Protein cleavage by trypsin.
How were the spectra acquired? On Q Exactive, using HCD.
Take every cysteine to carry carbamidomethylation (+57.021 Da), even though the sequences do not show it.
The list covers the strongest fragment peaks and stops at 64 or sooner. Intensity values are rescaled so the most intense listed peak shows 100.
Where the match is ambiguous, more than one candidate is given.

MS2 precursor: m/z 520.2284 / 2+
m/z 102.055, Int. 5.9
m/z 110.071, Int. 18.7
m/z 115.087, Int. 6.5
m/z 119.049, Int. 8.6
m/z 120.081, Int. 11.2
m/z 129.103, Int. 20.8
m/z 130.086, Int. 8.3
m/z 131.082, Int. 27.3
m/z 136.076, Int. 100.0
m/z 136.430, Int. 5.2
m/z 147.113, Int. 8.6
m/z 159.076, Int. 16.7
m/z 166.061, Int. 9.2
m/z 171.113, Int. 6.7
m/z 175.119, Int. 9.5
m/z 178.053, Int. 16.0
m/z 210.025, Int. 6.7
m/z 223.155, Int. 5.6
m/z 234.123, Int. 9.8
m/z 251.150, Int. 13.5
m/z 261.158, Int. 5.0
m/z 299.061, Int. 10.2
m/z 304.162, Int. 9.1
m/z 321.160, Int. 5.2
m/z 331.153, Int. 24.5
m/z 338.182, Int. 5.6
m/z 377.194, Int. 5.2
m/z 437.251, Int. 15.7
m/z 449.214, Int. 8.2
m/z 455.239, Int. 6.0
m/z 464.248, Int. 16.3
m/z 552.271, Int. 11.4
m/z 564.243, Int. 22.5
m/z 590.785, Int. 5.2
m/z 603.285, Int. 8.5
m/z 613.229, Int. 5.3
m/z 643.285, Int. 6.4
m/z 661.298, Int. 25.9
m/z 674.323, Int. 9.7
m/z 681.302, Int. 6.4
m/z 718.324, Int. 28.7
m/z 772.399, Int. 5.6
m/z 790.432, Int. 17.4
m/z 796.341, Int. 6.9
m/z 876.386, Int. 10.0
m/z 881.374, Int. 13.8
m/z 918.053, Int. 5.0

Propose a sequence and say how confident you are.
{"SAYGPN[Deamidated]GMNK": "near certain"}

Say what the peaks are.
147.113 -> y1; 261.158 -> y2; 449.214 -> y4; 564.243 -> y5; 661.298 -> y6; 331.153 -> y6 2+; 718.324 -> y7; 881.374 -> y8; 159.076 -> b2; 129.103 -> y1-H2O; 130.086 -> y1-NH3; 131.082 -> a2; 136.076 -> immonium Y

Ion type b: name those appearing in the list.
b2.

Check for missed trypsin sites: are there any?
Count: 0.

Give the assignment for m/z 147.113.
The m/z 147.113 peak is y1, meaning the last residue (K), charge 1+.